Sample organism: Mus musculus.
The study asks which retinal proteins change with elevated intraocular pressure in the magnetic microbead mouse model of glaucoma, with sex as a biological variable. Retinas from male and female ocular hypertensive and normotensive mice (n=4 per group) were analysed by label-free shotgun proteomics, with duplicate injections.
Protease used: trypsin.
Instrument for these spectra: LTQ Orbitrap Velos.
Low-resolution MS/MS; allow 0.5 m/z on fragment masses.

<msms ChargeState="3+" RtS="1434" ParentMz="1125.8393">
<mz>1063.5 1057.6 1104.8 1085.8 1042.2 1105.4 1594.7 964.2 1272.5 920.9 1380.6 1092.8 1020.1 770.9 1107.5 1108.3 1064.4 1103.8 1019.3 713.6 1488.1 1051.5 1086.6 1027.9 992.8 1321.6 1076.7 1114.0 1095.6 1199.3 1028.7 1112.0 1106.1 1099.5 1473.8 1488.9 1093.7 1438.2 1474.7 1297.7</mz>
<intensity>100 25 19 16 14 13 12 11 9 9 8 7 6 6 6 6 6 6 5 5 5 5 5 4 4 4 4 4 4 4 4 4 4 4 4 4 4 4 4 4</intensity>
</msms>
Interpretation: TSPDTDSEM[Oxidation]LIDQSPSDDKGHTEENLSPVSK, 0.90
Molecular formula: C137H219N37O60S
Intensity explained: 59%
Bonds covered: 8 of 30
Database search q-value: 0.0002
Protein's organism: Mus musculus
Residues whose order the peaks leave open: T1-S2, P3-E8, M9-I11, S14-D17, D18-K19, G20-S27, P28-K31
Peak annotations: y12 1297.7, y14²⁺ 770.9, y18²⁺ 964.2, y19²⁺ 1027.9, y20²⁺ 1085.8, y23²⁺ 1272.5, y29²⁺ 1594.7, y29³⁺ 1063.5, b12 1321.6, b27²⁺ 1473.8, b29-H2O³⁺ 1042.2, y17²⁺ or y25³⁺ 920.9, y29-H2O³⁺ or y29-NH3³⁺ 1057.6